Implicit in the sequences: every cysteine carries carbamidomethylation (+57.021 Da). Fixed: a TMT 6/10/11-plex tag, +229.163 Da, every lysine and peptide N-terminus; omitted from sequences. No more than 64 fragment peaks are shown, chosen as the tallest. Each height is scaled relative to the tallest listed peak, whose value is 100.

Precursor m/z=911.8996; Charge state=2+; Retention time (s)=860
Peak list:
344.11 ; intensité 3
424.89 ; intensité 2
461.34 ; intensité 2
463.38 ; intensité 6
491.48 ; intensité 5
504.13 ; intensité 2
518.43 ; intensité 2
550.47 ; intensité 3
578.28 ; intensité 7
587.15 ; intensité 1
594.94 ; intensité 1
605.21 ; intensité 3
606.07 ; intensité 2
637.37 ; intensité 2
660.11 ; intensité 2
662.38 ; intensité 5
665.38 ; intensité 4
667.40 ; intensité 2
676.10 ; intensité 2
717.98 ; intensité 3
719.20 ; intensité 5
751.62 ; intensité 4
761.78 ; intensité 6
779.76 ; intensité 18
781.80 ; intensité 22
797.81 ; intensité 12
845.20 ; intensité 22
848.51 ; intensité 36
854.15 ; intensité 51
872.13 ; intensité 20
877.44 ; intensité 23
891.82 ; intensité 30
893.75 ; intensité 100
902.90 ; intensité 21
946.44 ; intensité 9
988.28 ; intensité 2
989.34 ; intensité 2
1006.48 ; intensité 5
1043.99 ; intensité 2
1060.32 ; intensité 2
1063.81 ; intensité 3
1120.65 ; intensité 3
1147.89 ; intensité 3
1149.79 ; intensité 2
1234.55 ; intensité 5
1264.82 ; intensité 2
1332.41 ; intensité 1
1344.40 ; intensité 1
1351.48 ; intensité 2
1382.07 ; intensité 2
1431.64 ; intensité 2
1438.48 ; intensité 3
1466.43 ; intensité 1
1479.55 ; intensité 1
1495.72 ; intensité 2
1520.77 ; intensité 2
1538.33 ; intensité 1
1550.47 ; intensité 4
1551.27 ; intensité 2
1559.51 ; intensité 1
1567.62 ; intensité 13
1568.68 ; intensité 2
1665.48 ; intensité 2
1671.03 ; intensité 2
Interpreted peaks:
ion	m/z
b2	344.11
y4	461.34
a3	463.38
b3	491.48
y5	518.43
a4	550.47
b4	578.28
y6	605.21
a5	637.37
y7	662.38
b5	665.38
b7-H3PO4	848.51
y10	877.44
prec-H2O(2+)	902.90
b7 or y11-H3PO4	946.44
b9-H3PO4	1006.48
b11-H3PO4	1120.65
y14-H3PO4	1234.55
b14-H2O	1431.64
Putative IDs:
- GGFSSNS(ph)ASGGSGSQAR | 85%
- GGFSSNSAS(ph)GGSGSQAR | 15%
PTMs: phosphorylation on S7 | Formula: C66[13C]4H113N23[15N]O31P | Precursor mass error: +0.0 ppm | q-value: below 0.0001 | Neutral mass: 1821.785 Da | Residues the ladder does not order: G1-G2, N6-S7, A8-G10, S14-R17

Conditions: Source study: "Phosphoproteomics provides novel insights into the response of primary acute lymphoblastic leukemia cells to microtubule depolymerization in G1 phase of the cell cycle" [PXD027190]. Derived from Homo sapiens. Conditions of this sample: strain: ALL-5 primary acute lymphoblastic leukemia cells; material: cells (G1 phase, elutriated); health: acute lymphoblastic leukemia; medium: Iscove's Modified Dulbecco's Medium with supplements; extract: phosphopeptide enriched (TiO2 and Fe-NTA). Proteins were cut into peptides with trypsin. What were the spectra measured on? Orbitrap Fusion Lumos. MS2 resolution: low (0.5 m/z tolerance).